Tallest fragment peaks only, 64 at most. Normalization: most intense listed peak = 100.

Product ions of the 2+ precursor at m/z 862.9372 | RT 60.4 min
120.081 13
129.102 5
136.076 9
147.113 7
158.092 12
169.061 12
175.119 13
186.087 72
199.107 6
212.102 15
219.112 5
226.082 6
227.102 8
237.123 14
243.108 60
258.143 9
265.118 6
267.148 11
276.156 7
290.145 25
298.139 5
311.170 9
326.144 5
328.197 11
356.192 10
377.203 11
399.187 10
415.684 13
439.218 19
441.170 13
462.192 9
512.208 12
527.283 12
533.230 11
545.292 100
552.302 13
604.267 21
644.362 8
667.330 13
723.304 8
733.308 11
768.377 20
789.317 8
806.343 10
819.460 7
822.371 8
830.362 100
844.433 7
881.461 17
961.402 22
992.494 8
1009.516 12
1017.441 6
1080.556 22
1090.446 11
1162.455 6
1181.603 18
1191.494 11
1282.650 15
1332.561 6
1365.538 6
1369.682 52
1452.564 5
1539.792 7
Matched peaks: b2 = 186.09, b3 = 243.11, y12 = 1369.68, y9 = 1080.56, y6 = 768.38, y3 = 439.22, y10 = 1181.60, y7 = 881.46, y11 = 1282.65, y4 = 552.30, y5 = 667.33, b2-NH3 = 169.06, y8 = 1009.52, a2 = 158.09, a4 = 328.20, b4 = 356.19, immonium Y = 136.08, y2-H2O = 258.14, y8-NH3 = 992.49, y1 = 147.11, y14 = 1539.79, y2 = 276.16, b3-NH3 = 226.08, y1-H2O = 129.10
Potential peptides:
#1 NAGISTTAQLTDIYEK (99%)
Precursor mass error: -1.7 ppm; Bonds covered: 14 of 15; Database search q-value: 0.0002; Stretches of unproven order: N1-A2

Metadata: The biological source of the sample is Segatella baroniae B14. Recorded for this sample: strain: B14; material: cells; medium: M2-B. The enzyme used for digestion was trypsin. The mass spectrometer used was Q Exactive HF, with HCD as the fragmentation method.